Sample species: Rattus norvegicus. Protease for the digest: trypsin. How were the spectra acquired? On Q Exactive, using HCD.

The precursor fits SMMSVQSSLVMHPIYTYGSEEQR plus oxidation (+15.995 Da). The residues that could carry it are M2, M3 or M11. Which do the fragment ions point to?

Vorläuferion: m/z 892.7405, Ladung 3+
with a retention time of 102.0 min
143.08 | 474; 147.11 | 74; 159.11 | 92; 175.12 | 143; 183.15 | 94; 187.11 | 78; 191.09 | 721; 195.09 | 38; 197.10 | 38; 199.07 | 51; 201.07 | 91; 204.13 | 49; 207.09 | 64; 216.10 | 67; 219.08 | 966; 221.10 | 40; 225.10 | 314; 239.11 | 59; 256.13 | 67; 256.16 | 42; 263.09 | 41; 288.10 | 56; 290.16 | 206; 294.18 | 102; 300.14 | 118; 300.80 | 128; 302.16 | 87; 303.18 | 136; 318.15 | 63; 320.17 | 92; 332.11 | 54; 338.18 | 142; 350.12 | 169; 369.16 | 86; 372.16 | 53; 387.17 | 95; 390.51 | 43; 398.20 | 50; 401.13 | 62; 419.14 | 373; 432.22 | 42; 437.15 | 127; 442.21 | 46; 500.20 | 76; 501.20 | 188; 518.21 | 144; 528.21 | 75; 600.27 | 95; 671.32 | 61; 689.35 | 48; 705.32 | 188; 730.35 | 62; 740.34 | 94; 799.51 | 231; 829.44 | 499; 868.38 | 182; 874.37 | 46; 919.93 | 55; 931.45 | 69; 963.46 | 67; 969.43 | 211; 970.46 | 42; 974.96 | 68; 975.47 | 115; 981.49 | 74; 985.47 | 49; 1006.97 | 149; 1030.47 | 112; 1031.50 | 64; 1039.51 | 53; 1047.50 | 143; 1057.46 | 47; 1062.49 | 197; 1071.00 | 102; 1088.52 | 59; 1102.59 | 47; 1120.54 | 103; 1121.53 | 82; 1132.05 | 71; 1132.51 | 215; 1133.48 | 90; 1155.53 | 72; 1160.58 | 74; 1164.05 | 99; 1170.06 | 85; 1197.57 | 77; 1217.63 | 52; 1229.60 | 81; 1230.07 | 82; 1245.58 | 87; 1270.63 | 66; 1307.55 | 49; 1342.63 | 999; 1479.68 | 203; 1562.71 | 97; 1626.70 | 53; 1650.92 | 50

Localized to M11: SMMSVQSSLVM[Oxidation]HPIYTYGSEEQR. Judged by b3 at 350.12, b4 at 437.15 and y17++ at 1006.97, the fit is to M11 and not to M3. b2 at 219.08, b3 at 350.12 and y17++ at 1006.97 can be explained by M11 but not by M2.

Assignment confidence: 0.99
Peaks accounted for:
175.12: y1
303.18: y2
432.22: y3
705.32: y6
868.38: y7
969.43: y8
1132.51: y9
1245.58: y10
1342.63: y11
1479.68: y12
740.34: y12++
1626.70: y13
919.93: y15++
963.46: y16++
1006.97: y17++
1071.00: y18++
1120.54: y19++
1164.05: y20++
219.08: b2
350.12: b3
437.15: b4
931.45: y16-CH4SO++
1062.49: y18-NH3++
1132.05: y20-CH4SO++
1155.53: y20-NH3++
201.07: b2-H2O
332.11: b3-H2O
419.14: b4-H2O
518.21: b5-H2O
191.09: a2
159.11: internal SV-CO
187.11: internal SV
216.10: internal QS
263.09: internal MM
300.14: internal MSV-H2O
318.15: internal MSV